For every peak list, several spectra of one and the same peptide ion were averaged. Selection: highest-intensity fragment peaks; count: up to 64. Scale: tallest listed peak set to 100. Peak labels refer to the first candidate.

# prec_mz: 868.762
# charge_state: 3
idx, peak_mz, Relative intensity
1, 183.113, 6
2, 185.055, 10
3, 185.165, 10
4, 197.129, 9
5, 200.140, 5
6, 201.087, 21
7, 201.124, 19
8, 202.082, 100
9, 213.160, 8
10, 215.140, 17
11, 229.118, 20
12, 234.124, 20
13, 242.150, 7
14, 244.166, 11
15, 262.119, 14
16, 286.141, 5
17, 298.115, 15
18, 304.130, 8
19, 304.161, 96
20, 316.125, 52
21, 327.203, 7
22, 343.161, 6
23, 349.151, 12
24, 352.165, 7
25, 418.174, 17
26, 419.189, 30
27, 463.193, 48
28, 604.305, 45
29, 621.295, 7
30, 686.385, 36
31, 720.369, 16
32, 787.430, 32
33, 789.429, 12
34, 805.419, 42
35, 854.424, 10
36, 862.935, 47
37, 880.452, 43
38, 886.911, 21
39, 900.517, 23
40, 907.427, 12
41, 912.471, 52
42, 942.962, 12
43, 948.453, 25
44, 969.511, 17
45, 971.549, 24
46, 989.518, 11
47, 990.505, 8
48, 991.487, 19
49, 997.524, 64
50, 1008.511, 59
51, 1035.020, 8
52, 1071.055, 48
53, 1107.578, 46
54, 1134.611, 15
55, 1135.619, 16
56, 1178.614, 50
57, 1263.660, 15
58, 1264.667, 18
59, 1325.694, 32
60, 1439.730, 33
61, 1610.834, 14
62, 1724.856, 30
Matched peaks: [(304.161, "y2 +ER"), (419.189, "y3 +N(+0.98)"), (604.305, "y5 +GK"), (1008.511, "y8 +QYL"), (1107.578, "y9 +V"), (1178.614, "y10 +A"), (1325.694, "y11 +F"), (1439.730, "y12 +N"), (720.369, "y12²⁺"), (805.419, "y14²⁺ +GL"), (862.935, "y15²⁺ +D"), (912.471, "y16²⁺ +V"), (997.524, "y18²⁺ +GL"), (1071.055, "y19²⁺ +F"), (202.082, "b2 +NS"), (990.505, "y8-H2O"), (991.487, "y8-NH3"), (854.424, "y15-NH3²⁺"), (185.055, "b2-NH3"), (185.165, "LV-CO internal"), (213.160, "LV internal"), (234.124, "NF-CO internal"), (262.119, "NF internal"), (286.141, "DGL internal"), (352.165, "FFG internal")]
Best candidate: NSN(+0.98)FFGLVDGLNFAVQYLGKN(+0.98)ER
Est. probability: 0.90
Other contenders: N(+0.98)SNFFGLVDGLNFAVQYLGKN(+0.98)ER, 0.05
The peaks do not settle the modification site.
Chemical formula: C118H174N30O37
Calculated monoisotopic mass: 2603.2656 Da
Backbone bonds with an ion: 14 of 22
Taxon: Escherichia coli

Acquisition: In terms of species, the sample is from Escherichia coli. Fragmentation type: HCD.